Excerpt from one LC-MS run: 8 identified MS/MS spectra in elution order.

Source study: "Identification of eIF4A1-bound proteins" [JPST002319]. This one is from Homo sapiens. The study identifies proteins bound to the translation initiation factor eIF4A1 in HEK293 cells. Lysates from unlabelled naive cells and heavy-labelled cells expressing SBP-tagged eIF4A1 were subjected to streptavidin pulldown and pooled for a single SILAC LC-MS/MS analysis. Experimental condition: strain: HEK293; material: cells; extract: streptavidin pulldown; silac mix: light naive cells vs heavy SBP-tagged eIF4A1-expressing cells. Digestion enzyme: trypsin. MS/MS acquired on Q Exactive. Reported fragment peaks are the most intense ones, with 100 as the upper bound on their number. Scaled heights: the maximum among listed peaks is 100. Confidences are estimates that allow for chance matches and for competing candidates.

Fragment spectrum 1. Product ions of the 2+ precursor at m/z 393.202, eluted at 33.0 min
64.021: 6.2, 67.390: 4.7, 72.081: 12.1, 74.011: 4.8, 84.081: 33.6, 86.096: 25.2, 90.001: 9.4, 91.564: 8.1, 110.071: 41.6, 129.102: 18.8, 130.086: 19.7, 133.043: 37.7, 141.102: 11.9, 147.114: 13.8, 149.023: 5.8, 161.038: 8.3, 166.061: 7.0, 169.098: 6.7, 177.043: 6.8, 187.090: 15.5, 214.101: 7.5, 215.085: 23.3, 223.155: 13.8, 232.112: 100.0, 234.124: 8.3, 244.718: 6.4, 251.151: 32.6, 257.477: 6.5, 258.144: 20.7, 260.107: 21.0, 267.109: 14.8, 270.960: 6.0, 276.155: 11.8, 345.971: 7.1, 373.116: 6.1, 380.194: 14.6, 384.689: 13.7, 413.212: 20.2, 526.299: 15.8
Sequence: GSNLHEK at M+1
Confidence in the match: 85%
Peak assignments:
m/z 84.081: imm(K-17)
m/z 86.096: imm(L/I)
m/z 110.071: imm(H)
m/z 129.102: y1-18
m/z 130.086: y1-17
m/z 147.114: y1
m/z 258.144: y2-18
m/z 276.155: y2
m/z 380.194: LHE internal
m/z 413.212: y3
m/z 526.299: y4

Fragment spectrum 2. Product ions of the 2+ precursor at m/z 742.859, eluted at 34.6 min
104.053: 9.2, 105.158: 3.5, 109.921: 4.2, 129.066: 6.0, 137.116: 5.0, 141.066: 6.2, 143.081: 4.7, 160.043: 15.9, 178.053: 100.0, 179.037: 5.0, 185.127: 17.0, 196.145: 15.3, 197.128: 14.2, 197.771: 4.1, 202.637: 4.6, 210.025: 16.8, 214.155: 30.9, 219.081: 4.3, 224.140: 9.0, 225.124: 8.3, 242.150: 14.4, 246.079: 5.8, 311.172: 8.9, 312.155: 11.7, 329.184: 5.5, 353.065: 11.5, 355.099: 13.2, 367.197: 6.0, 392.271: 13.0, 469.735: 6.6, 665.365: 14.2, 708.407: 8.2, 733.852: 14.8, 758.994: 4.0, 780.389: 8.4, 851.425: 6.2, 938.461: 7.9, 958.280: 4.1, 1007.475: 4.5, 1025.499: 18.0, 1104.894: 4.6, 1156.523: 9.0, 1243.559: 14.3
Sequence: QLSMSSADSADAK(+8)R(+10)
Confidence in the match: 99%
Peak assignments:
m/z 104.053: imm(M)
m/z 185.127: y1
m/z 214.155: a2
m/z 224.140: b2-18
m/z 225.124: b2-17
m/z 242.150: b2
m/z 311.172: b3-18
m/z 312.155: b3-17
m/z 329.184: b3
m/z 392.271: y3
m/z 469.735: y9^2
m/z 665.365: y6
m/z 733.852: precursor-18^2
m/z 780.389: y7
m/z 851.425: y8
m/z 938.461: y9
m/z 1007.475: y10-18
m/z 1025.499: y10
m/z 1156.523: y11
m/z 1243.559: y12

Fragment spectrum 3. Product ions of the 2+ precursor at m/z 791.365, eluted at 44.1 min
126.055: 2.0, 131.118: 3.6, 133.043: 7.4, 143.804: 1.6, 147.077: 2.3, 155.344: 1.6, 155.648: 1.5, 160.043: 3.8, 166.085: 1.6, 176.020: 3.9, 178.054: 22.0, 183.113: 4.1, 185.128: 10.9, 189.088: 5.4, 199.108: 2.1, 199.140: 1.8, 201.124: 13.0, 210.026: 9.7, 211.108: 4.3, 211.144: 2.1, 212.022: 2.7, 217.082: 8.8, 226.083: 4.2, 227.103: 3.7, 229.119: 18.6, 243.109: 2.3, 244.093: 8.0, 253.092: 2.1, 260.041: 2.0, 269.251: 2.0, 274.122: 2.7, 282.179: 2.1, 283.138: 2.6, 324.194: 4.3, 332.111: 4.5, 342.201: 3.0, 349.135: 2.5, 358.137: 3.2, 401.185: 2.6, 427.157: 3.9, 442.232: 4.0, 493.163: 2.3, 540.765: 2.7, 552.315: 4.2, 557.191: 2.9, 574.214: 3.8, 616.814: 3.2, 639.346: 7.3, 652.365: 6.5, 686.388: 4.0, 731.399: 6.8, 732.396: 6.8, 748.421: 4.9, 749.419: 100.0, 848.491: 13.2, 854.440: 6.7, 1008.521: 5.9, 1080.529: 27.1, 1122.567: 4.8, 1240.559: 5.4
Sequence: SEDQNC(cam)VPPLQER(+10)
Confidence in the match: 99%
Peak assignments:
m/z 133.043: imm(C(cam))
m/z 185.128: y1
m/z 189.088: a2
m/z 211.144: PL internal
m/z 217.082: b2
m/z 243.109: QN internal
m/z 244.093: DQ internal
m/z 332.111: b3
m/z 358.137: DQN internal
m/z 442.232: y3
m/z 557.191: b5-17
m/z 574.214: b5
m/z 616.814: y10-18^2
m/z 652.365: y5
m/z 732.396: y6-17
m/z 749.419: y6
m/z 848.491: y7
m/z 1008.521: y8
m/z 1122.567: y9

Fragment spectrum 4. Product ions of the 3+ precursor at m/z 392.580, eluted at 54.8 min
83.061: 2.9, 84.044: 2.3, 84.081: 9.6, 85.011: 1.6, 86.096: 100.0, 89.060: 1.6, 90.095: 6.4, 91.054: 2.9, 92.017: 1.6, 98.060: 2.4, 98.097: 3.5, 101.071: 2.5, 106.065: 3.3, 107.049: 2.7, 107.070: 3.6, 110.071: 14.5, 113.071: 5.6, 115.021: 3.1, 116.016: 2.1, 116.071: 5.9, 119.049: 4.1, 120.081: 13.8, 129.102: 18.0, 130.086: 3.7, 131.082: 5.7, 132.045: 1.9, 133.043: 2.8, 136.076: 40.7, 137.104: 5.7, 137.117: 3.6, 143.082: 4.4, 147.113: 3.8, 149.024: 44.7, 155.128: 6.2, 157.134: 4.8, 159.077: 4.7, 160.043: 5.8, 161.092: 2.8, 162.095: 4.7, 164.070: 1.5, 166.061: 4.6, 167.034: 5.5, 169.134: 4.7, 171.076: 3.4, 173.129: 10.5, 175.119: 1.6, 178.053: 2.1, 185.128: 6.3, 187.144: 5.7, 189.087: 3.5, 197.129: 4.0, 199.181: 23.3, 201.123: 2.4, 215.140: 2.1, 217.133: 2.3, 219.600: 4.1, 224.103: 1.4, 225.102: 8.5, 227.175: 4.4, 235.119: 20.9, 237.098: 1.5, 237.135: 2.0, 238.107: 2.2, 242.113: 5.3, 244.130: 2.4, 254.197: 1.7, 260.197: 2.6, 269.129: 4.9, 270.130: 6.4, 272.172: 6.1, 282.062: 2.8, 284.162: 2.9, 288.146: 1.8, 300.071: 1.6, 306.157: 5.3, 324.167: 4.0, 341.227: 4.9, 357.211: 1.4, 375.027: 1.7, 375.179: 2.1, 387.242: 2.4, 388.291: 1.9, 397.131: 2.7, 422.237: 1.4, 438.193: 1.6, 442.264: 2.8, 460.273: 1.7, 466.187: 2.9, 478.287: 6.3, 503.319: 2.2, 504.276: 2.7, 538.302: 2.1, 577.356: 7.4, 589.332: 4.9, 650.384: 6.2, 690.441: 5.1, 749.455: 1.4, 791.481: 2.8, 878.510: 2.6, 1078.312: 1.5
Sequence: LLASTLVHSVK(+8)
Confidence in the match: 98%
Peak assignments:
m/z 86.096: imm(L/I)
m/z 110.071: imm(H)
m/z 137.117: y1-18
m/z 155.128: y1
m/z 199.181: a2
m/z 227.175: b2
m/z 254.197: y2
m/z 306.157: VHS-18 internal
m/z 324.167: VHS internal
m/z 341.227: y3
m/z 387.242: y7-18^2
m/z 460.273: y4-18
m/z 478.287: y4
m/z 577.356: y5
m/z 690.441: y6
m/z 791.481: y7
m/z 878.510: y8

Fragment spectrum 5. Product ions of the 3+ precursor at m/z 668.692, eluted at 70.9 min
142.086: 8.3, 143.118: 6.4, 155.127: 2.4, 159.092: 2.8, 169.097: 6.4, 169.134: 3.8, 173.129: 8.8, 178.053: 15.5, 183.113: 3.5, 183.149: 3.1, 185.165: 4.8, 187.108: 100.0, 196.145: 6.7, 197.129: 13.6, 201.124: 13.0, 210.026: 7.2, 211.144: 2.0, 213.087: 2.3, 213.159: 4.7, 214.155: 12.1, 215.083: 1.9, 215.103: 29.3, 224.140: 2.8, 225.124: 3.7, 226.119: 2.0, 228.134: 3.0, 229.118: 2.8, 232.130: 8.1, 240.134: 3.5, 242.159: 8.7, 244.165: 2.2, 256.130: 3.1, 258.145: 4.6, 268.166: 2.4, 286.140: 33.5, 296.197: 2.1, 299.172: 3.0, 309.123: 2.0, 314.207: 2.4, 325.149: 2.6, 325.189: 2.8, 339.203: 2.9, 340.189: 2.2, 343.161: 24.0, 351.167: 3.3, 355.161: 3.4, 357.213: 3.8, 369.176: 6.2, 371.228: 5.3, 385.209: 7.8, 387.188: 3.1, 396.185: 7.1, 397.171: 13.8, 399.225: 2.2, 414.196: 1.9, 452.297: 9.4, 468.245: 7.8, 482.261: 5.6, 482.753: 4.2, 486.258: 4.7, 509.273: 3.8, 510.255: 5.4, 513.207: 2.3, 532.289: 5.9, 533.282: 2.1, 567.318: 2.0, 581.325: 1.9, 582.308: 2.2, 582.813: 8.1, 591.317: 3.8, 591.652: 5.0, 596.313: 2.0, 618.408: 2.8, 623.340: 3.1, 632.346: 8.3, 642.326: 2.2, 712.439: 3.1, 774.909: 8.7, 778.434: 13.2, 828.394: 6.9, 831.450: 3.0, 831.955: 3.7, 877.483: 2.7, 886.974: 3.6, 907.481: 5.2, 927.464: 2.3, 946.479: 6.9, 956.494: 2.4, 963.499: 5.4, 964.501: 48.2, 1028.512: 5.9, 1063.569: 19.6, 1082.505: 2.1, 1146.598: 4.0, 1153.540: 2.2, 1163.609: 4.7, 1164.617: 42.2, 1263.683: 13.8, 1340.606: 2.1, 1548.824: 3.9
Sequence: DVQIGDIVTVGEC(cam)R(+10)PLSK(+8)
Confidence in the match: 99%
Peak assignments:
m/z 155.127: y1
m/z 173.129: VT-28 internal
m/z 183.113: VT-18 internal
m/z 183.149: PL-28 internal
m/z 185.165: IV-28 internal
m/z 187.108: a2
m/z 201.124: VT internal
m/z 211.144: PL internal
m/z 213.159: IV internal
m/z 215.103: b2
m/z 228.134: VQ internal
m/z 229.118: DI internal
m/z 240.134: TVG-18 internal
m/z 242.159: y2
m/z 258.145: TVG internal
m/z 286.140: IGD internal
m/z 296.197: IVT-18 internal
m/z 299.172: QIG internal
m/z 314.207: IVT internal
m/z 325.149: b3-18
m/z 343.161: b3
m/z 357.213: VTVG internal
m/z 385.209: GDIV internal
m/z 387.188: TVGE internal
m/z 399.225: IGDI internal
m/z 414.196: QIGD internal
m/z 452.297: y4
m/z 482.753: y8^2
m/z 532.289: y9^2
m/z 582.813: y10^2
m/z 618.408: y5
m/z 623.340: y11-18^2
m/z 632.346: y11^2
m/z 774.909: y14^2
m/z 778.434: y6
m/z 831.450: y15^2
m/z 831.955: y15^2 iso1
m/z 886.974: y16-17^2
m/z 907.481: y7
m/z 964.501: y8
m/z 1063.569: y9
m/z 1146.598: y10-18
m/z 1164.617: y10
m/z 1263.683: y11
m/z 1548.824: y14

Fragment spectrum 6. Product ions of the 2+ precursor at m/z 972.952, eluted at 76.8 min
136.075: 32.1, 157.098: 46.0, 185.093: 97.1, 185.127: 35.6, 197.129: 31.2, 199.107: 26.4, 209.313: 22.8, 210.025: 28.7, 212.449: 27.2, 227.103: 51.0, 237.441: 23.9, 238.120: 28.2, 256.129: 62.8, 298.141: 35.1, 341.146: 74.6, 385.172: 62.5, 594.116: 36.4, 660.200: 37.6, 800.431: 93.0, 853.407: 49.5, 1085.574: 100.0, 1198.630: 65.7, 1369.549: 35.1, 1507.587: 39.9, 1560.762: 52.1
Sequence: SPAESC(cam)DLLGDIQTC(cam)IR(+10)
Confidence in the match: 90%
Peak assignments:
m/z 157.098: a2
m/z 185.093: b2
m/z 185.127: y1
m/z 238.120: b3-18
m/z 256.129: b3
m/z 298.141: PAE internal
m/z 385.172: b4
m/z 800.431: y6
m/z 1085.574: y9

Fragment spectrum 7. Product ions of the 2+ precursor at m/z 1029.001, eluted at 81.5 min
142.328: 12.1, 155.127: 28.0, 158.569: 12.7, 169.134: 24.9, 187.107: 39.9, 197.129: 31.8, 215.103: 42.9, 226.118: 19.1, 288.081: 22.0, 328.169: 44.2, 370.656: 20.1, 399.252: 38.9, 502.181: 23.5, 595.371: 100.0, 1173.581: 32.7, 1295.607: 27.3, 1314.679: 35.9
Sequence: DVDDGLQAAEEVGYPVMIK(+8)
Confidence in the match: 90%
Peak assignments:
m/z 155.127: y1
m/z 169.134: PV-28 internal
m/z 187.107: a2
m/z 197.129: PV internal
m/z 215.103: b2
m/z 288.081: DDG internal
m/z 328.169: PVM internal
m/z 399.252: y3
m/z 502.181: b5
m/z 595.371: y5
m/z 1314.679: y12

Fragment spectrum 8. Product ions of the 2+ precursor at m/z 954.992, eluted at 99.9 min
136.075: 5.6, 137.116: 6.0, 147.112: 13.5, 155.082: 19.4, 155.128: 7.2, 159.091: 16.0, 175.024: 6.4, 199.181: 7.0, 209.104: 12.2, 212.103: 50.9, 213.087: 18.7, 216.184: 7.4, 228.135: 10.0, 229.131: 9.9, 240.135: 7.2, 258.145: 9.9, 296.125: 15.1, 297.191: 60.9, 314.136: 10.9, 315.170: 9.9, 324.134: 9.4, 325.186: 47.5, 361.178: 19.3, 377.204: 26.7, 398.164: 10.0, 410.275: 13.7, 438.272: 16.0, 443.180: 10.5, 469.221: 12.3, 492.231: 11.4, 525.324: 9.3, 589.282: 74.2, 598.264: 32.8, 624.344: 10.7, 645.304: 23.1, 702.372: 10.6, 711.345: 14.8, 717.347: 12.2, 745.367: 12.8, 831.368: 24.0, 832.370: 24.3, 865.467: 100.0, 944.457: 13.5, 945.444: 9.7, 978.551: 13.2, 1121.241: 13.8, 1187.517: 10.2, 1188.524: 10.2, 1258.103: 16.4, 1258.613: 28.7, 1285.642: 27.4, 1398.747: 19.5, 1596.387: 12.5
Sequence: GEPGGILC(cam)FLPGWQEIK(+8)
Confidence in the match: 90%
Peak assignments:
m/z 137.116: y1-18
m/z 155.128: y1
m/z 159.091: imm(W)
m/z 212.103: PGG internal
m/z 228.135: GGI internal
m/z 325.186: PGGI internal
m/z 398.164: b5
m/z 438.272: PGGIL internal
m/z 469.221: PGWQ internal
m/z 598.264: PGWQE internal
m/z 624.344: b7
m/z 711.345: PGWQEI internal
m/z 865.467: y7
m/z 978.551: y8
m/z 1285.642: y10
m/z 1398.747: y11